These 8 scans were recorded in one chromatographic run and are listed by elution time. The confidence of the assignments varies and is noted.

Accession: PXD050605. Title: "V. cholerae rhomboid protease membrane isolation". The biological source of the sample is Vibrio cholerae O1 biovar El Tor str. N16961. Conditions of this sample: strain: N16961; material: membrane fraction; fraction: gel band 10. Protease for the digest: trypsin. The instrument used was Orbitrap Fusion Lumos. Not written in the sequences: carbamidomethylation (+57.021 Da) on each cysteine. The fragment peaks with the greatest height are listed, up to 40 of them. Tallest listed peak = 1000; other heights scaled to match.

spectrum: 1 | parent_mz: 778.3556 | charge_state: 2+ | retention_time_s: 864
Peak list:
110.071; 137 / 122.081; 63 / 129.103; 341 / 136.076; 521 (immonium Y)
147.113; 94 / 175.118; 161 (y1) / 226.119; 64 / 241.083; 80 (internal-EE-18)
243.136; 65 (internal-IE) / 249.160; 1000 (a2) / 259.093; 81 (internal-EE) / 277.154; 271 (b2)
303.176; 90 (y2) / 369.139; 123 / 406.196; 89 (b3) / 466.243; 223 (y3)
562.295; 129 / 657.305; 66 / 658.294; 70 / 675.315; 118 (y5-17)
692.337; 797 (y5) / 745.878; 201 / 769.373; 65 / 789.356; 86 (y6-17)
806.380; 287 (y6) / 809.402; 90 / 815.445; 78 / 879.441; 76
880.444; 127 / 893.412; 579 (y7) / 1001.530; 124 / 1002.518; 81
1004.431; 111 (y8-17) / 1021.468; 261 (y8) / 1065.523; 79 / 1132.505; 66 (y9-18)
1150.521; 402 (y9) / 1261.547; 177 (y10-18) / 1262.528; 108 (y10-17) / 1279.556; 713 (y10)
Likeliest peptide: YIEEQSNPEYQR, very strong
Monoisotopic mass: 1554.6951 Da; Error: +1.0 ppm; Measured neutral mass: 1554.697 Da; Residues whose order the peaks leave open: Y1-I2, P8-E9

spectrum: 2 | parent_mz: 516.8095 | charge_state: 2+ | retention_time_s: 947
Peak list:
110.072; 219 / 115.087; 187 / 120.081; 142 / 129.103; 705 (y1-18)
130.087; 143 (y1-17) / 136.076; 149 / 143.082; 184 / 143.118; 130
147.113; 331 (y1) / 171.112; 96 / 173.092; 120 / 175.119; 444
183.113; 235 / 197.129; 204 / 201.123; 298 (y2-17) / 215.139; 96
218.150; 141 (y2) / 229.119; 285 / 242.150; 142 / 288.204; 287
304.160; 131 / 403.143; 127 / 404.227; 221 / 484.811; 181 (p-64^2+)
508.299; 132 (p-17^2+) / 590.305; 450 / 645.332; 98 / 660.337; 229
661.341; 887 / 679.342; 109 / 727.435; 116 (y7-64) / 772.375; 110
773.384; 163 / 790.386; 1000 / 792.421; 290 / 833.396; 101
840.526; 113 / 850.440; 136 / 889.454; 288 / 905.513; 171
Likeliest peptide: KLM(ox)EILAAK, strong
Monoisotopic mass: 1031.6049 Da; Error: -0.4 ppm; Measured neutral mass: 1031.604 Da; Residues whose order the peaks leave open: K1-A7
Likely co-fragmented peptide: AAVEAWTQR (2+), giving b2 (143.082) | y1 (175.119) | b3 (242.150) | y3 (404.227) | y4 (590.305) | y5 (661.341) | y6 (790.386) | y7 (889.454)

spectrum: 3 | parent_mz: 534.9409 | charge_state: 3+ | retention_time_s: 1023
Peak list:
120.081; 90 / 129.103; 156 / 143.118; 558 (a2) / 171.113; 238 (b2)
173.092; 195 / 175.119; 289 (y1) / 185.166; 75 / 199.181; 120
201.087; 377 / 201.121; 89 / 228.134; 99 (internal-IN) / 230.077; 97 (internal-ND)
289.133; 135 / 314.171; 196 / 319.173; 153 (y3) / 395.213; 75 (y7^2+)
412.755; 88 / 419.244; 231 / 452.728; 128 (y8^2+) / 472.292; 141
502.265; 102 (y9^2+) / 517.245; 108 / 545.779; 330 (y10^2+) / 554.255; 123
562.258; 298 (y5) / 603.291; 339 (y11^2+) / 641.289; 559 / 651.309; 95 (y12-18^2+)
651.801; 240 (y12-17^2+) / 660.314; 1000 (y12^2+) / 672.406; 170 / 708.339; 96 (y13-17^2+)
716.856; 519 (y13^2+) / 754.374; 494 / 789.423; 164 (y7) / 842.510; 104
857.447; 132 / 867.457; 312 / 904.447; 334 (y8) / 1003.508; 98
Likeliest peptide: GLINDSVDKVNEGSR, very strong
Monoisotopic mass: 1601.8009 Da; Error: -0.0 ppm; Measured neutral mass: 1601.801 Da; Residues whose order the peaks leave open: G1-L2, K9-V10, N11-E12, G13-S14

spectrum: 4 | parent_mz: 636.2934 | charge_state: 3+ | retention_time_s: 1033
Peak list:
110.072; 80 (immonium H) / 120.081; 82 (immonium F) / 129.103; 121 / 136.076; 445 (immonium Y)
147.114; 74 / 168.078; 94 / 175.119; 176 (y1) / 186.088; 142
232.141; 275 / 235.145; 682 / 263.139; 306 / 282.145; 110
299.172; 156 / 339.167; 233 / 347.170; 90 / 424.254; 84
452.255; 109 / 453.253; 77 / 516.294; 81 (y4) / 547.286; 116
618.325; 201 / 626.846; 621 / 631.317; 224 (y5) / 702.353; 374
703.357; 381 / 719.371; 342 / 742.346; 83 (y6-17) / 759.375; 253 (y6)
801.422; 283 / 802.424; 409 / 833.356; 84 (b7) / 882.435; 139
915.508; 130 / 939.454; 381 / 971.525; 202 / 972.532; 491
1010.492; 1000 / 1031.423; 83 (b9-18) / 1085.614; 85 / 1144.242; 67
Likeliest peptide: YHFEQGAESVQDQVNR, strong
Monoisotopic mass: 1905.8606 Da; Error: -1.1 ppm; Measured neutral mass: 1905.858 Da; Residues whose order the peaks leave open: Y1-A7, E8-V10, Q13-N15
Likely co-fragmented peptide: YVAGYTASLDGR (2+), giving y2 (232.141) | b2 (263.139) | y3 (347.170) | y5 (547.286) | y6 (618.325) | y7 (719.371) | y8 (882.435) | y9 (939.454) | y10 (1010.492)

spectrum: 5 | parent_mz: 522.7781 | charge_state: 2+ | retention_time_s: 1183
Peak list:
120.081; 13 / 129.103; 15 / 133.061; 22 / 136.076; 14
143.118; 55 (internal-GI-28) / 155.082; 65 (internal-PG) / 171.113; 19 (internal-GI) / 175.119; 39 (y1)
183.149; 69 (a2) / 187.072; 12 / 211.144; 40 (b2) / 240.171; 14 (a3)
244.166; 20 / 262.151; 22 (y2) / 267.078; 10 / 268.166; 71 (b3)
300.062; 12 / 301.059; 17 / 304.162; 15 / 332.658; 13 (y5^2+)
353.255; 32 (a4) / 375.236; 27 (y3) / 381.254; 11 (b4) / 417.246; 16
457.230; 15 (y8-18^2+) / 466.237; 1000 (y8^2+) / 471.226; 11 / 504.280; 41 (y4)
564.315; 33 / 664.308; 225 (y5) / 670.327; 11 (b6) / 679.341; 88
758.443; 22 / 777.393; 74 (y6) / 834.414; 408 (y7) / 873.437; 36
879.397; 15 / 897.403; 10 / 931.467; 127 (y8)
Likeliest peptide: LPGICELSR, very strong
Monoisotopic mass: 1043.5434 Da; Error: -1.6 ppm; Measured neutral mass: 1043.542 Da; Residues whose order the peaks leave open: none

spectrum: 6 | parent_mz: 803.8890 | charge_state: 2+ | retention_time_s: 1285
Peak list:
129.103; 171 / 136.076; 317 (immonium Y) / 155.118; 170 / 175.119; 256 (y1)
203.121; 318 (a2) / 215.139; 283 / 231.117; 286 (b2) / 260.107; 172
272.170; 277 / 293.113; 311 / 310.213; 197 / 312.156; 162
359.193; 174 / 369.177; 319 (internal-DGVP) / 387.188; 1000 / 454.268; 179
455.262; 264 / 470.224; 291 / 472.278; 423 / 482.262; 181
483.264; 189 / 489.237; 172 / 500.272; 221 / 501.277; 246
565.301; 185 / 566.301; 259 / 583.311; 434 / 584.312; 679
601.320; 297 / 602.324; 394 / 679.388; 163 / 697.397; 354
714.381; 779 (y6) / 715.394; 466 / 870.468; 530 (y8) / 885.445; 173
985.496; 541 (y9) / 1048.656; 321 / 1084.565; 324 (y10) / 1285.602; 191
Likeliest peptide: VMYEVDGVPEELAR, strong
Monoisotopic mass: 1605.7709 Da; Error: -4.6 ppm; Measured neutral mass: 1605.763 Da; Residues whose order the peaks leave open: V1-M2, Y3-E4, G7-V8, P9-A13

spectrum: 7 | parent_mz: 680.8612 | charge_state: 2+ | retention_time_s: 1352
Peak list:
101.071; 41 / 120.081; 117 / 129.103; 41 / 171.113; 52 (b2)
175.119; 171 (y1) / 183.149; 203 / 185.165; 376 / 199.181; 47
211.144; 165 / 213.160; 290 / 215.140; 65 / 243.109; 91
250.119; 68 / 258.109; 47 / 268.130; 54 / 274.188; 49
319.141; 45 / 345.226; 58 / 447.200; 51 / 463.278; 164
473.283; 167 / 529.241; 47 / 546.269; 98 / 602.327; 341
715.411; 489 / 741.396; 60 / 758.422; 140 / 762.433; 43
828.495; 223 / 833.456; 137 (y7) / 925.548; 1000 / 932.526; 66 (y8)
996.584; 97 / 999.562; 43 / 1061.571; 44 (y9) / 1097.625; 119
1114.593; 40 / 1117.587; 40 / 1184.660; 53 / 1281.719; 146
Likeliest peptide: VAEEVAELIMTR, strong
Monoisotopic mass: 1359.7068 Da; Error: +0.8 ppm; Measured neutral mass: 1359.708 Da; Residues whose order the peaks leave open: V1-A2, A6-T11
Likely co-fragmented peptide: LVVGFNQPSTAPLIEQAVR (3+), giving b2 (213.160) | y2 (274.188) | y3 (345.226) | y4 (473.283) | y5 (602.327) | y6 (715.411) | b7 (758.422) | y7 (828.495) | y8 (925.548) | y9 (996.584) | b11 (1114.593) | y11 (1184.660) | y12 (1281.719)

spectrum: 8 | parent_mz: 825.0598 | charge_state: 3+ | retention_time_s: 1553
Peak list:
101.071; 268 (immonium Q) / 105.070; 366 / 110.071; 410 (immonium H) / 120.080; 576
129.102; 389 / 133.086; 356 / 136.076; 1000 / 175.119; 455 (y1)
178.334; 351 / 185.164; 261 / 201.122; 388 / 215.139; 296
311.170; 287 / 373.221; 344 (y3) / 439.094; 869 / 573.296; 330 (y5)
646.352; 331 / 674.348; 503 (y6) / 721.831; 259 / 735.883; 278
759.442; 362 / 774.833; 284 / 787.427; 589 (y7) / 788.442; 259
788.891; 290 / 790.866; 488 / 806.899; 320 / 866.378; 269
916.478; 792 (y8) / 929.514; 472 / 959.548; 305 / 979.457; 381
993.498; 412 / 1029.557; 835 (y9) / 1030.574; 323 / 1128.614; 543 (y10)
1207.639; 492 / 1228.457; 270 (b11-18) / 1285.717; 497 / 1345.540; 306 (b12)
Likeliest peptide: HSIMENQM(ox)DGSVVLEITAETPR, weak; or HSIM(ox)ENQMDGSVVLEITAETPR, very weak
Localization is not certain.
Measured neutral mass: 2472.158 Da